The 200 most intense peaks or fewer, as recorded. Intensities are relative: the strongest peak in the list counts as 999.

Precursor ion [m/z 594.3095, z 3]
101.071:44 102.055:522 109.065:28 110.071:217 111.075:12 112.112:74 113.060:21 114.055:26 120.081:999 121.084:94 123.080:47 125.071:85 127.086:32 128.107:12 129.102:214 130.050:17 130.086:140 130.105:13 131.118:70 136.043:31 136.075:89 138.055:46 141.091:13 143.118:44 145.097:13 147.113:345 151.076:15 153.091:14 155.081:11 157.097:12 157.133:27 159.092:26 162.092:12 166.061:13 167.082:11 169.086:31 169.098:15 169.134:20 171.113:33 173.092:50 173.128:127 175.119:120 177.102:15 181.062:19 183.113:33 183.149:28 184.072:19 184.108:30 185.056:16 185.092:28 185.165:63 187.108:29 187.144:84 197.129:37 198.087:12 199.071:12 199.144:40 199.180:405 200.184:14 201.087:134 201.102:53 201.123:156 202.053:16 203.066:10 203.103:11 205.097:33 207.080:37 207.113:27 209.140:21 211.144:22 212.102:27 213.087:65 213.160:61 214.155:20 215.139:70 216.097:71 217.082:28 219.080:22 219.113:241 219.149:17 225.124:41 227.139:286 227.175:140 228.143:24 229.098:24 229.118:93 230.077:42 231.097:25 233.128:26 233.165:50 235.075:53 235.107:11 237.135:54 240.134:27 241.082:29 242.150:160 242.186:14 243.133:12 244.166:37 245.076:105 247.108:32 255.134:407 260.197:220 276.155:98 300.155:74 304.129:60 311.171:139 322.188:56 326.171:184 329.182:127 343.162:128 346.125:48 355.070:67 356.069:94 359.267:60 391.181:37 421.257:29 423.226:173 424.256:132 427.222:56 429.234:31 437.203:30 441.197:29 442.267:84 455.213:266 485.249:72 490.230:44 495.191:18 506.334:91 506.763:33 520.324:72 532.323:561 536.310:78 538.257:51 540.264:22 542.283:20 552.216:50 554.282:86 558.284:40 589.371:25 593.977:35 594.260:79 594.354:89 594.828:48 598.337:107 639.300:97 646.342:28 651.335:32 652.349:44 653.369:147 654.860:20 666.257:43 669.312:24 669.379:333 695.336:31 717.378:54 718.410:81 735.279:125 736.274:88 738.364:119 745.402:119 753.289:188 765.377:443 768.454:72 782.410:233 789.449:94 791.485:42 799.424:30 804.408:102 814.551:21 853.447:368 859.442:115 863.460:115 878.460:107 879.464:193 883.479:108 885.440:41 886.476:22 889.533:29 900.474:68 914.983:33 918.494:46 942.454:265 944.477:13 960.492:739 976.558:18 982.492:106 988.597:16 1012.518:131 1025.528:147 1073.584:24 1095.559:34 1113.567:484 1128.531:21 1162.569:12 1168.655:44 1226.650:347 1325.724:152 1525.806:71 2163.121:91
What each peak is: 101.071 [imm Q], 102.055 [imm E], 120.081 [imm F], 121.084 [imm F iso1], 129.102 [y1-H2O], 130.086 [y1-NH3], 130.105 [y1-H2O iso1], 147.113 [y1], 214.155 [a2], 225.124 [b2-NH3], 242.150 [b2], 242.186 [y2-H2O], 260.197 [y2], 311.171 [b3-H2O], 329.182 [b3], 359.267 [y3], 424.256 [b4-H2O], 429.234 [internal SILD], 442.267 [b4], 495.191 [internal AEM[Oxidation]F], 506.334 [y4], 589.371 [y5-CH4SO], 653.369 [y5], 718.410 [y6-CH4SO], 782.410 [y6], 789.449 [y7-CH4SO], 799.424 [b7], 853.447 [y7], 918.494 [y8-CH4SO], 982.492 [y8], 1128.531 [b10], 1162.569 [y10-CH4SO]
Top hit: LQSILDEEAEM[Oxidation]FVLK, good
Elemental formula: C79H129N17O27S | Backbone bonds with an ion: 11 of 14 | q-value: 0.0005 | Stretches of unproven order: L1-Q2, L5-E7

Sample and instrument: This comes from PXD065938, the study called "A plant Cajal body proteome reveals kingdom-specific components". Material from Nicotiana benthamiana was analysed. Digestion protease: trypsin. Fragment m/z values are singly charged equivalents where a charge could be assigned, and as recorded otherwise.